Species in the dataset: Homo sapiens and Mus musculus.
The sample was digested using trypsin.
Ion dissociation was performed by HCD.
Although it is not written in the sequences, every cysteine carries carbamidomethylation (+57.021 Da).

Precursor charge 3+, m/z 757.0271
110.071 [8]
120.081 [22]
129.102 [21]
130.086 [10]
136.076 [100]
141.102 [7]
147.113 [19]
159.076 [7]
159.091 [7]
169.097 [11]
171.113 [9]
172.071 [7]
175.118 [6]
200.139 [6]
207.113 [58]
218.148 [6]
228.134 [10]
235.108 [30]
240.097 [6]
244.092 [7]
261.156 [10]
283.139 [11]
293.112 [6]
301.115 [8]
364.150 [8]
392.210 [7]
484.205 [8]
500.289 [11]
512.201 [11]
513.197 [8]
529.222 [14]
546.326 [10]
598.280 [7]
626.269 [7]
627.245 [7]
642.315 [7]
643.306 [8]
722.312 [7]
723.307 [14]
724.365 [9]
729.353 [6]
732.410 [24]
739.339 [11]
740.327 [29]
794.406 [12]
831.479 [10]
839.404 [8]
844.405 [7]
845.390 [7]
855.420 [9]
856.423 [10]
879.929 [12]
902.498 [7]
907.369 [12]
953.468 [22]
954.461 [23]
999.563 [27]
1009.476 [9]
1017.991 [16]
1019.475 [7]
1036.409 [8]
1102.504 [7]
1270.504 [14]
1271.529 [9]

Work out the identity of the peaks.
| m/z | ion |
|---|---|
| 147.113 | y1 |
| 218.148 | y2 |
| 546.326 | y5 |
| 732.410 | y6 |
| 831.479 | y7 |
| 902.498 | y8 |
| 999.563 | y9 |
| 500.289 | y9^2+ |
| 844.405 | y14^2+ |
| 879.929 | y15^2+ |
| 953.468 | y16^2+ |
| 1017.991 | y17^2+ |
| 235.108 | b2 |
| 364.150 | b3 |
| 1270.504 | b10 |
| 129.102 | y1-H2O |
| 130.086 | y1-NH3 |
| 200.139 | y2-H2O |
| 1009.476 | y17-NH3^2+ |
| 627.245 | b10-NH3^2+ |
| 207.113 | a2 |
| 141.102 | internal-PA-CO |
| 169.097 | internal-PA |
| 171.113 | internal-AV |
| 244.092 | internal-NE |
| 293.112 | internal-YE |
| 120.081 | imm(F) |
| 136.076 | imm(Y) |
| 159.091 | imm(W) |

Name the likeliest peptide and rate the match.
AYEFAERCNEPAVWSQLAK (99%)

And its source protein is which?
Clathrin heavy chain 1 (CLTC, Q00610, Homo sapiens), residues 1095 to 1113 (not unique: other genes encoding it, 2).